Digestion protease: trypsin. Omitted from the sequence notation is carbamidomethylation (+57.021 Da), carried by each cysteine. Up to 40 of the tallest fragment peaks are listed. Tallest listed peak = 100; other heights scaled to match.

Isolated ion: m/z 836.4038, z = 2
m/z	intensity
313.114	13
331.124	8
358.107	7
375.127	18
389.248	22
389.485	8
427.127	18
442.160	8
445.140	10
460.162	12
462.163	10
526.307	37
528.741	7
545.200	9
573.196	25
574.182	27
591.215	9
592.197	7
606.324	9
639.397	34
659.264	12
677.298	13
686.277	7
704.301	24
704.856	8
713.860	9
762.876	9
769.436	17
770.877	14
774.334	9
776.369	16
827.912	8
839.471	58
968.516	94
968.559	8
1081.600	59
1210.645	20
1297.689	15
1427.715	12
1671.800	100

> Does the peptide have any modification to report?
No modifications to list.

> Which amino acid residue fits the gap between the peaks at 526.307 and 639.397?
Difference 113.090, in line with leucine or isoleucine (L/I) (residue mass 113.084).

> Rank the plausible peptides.
MNESEIEAEIHTLR
Assignment confidence: near certain, 99%

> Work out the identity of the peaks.
* 389.25 = y3
* 526.31 = y4
* 639.40 = y5
* 839.47 = y7
* 968.52 = y8
* 1081.60 = y9
* 1210.65 = y10
* 1297.69 = y11
* 713.86 = y12^2
* 770.88 = y13^2
* 375.13 = b3
* 462.16 = b4
* 591.22 = b5
* 704.30 = b6
* 704.86 = y12-H2O^2
* 358.11 = b3-NH3
* 445.14 = b4-NH3
* 573.20 = b5-H2O
* 574.18 = b5-NH3
* 686.28 = b6-H2O
* 1671.80 = precursor
* 313.11 = int NES-H2O
* 331.12 = int NES